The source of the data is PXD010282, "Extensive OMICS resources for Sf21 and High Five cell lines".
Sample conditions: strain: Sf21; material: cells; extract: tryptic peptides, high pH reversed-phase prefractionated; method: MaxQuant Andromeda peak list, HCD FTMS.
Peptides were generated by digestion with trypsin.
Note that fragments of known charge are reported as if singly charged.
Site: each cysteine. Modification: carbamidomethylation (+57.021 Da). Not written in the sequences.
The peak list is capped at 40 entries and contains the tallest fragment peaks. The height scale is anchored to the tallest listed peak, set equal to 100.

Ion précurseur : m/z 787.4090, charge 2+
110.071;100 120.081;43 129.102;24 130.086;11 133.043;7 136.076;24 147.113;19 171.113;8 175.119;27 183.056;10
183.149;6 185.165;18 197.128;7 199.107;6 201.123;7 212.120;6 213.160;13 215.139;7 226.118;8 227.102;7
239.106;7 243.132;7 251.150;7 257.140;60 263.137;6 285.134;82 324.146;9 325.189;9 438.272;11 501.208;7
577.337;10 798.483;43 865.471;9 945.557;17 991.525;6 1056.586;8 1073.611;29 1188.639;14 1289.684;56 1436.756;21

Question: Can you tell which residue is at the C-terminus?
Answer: R, that is, arginine.

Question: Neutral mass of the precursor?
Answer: By the relation M = (m/z − 1.00728) × 2, M is 1572.803 Da.

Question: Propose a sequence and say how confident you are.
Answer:
1. HFTDQFPVQLSVR (prob. 0.99)

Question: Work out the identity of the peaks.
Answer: 110.071 imm. H; 285.134 b2; 257.140 a2; 1289.684 y11; 120.081 imm. F; 798.483 y7; 1073.611 y9; 175.119 y1; 1436.756 y12; 945.557 y8; 1188.639 y10; 438.272 int. PVQL; 325.189 int. PVQ; 1056.586 y9-NH3; 201.123 int. LS; 197.128 int. PV; 501.208 b4

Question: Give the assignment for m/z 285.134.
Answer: m/z 285.134 is b2: the first 2 residues (HF), charge 1+.

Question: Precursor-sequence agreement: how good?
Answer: A theoretical m/z of 787.4097 puts the error at -0.9 ppm.

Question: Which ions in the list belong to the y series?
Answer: y1, y7, y8, y9, y10, y11 and y12.

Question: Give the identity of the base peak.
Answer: The peak at m/z 110.071 is imm. H: the immonium ion of histidine.